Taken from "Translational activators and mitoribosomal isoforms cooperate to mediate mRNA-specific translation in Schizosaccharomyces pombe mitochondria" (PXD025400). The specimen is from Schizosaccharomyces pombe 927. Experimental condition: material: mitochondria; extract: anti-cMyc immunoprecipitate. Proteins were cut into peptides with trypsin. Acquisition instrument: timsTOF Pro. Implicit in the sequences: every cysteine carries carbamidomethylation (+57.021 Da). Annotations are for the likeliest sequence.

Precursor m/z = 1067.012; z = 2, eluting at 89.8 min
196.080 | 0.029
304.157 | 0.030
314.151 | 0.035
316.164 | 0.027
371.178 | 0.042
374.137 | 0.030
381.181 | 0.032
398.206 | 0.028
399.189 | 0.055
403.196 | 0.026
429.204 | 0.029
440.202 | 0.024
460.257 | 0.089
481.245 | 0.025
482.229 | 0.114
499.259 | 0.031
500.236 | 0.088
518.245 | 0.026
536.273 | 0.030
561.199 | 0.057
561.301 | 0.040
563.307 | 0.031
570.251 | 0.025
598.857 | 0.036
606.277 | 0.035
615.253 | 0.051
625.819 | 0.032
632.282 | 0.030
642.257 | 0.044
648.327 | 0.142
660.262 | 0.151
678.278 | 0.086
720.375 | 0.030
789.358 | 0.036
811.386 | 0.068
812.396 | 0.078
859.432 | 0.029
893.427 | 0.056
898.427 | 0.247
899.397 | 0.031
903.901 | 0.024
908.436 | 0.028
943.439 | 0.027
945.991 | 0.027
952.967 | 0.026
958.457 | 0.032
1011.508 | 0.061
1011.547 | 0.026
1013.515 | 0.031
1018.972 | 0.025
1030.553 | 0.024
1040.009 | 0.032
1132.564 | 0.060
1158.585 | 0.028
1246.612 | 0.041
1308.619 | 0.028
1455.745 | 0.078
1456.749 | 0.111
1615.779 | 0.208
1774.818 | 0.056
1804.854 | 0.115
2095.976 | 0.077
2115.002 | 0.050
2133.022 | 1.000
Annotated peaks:
304.157 y2
460.257 y4
561.301 y5
648.327 y6
811.386 y7
898.427 y8
1011.508 y9
1158.585 y10
1455.745 y13
1615.779 y14
518.245 b5
678.278 b6
893.427 y16-H2O++
943.439 y17-NH3++
399.189 b4-H2O
500.236 b5-H2O
660.262 b6-H2O
2133.022 parent
1456.749 y13 13C
Top hit: ETVSTCPLSFLSYSTGVER, 99%
Modifications: only the fixed ones; Elemental formula: C92H145N23O33S; Calculated monoisotopic mass: 2132.0096 Da; Explained intensity: 60%; Cleavages seen: 10 of 18; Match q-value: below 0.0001; From protein: Uncharacterized protein SPBC1E8.03c (SPBC1E8.03c, O42968); Measured neutral mass: 2132.009 Da